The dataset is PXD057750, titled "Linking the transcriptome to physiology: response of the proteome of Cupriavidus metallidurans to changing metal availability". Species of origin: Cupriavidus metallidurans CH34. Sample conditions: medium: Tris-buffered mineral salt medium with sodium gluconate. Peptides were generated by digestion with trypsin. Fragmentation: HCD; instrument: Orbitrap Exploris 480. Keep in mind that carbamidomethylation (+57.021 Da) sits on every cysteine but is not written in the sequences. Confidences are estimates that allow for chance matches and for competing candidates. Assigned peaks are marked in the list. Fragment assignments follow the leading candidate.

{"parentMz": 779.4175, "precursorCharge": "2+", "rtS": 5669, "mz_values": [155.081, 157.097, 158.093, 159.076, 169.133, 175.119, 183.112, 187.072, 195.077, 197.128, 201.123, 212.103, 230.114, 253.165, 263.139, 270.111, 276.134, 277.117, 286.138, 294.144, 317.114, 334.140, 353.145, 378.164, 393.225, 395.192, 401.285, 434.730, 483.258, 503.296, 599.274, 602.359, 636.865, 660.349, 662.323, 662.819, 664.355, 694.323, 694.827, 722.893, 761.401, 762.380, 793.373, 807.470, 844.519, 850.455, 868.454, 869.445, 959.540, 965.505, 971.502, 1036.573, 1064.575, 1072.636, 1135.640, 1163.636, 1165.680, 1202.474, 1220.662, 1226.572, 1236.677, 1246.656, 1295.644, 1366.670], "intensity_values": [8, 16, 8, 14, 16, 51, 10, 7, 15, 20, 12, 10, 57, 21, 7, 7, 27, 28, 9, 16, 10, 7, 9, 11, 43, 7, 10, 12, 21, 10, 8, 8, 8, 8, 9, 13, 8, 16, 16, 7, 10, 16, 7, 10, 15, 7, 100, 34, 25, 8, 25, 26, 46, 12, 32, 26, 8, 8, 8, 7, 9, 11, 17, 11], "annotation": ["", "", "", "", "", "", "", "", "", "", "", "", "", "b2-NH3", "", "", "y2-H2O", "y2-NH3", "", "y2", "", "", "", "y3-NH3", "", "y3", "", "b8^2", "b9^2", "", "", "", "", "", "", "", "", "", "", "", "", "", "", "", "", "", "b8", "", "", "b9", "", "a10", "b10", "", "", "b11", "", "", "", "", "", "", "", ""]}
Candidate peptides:
  LRPGEISDPVVTQF - 90%
Chemical formula: C70H112N18O22; Monoisotopic mass: 1556.8199 Da; Protein match: Chaperone SurA (surA, Q1LRA3); Species: Cupriavidus metallidurans; Measured neutral mass: 1556.820 Da; Specificity: one end was not made by the enzyme; Order not shown by the fragments: L1-D8, Q13-F14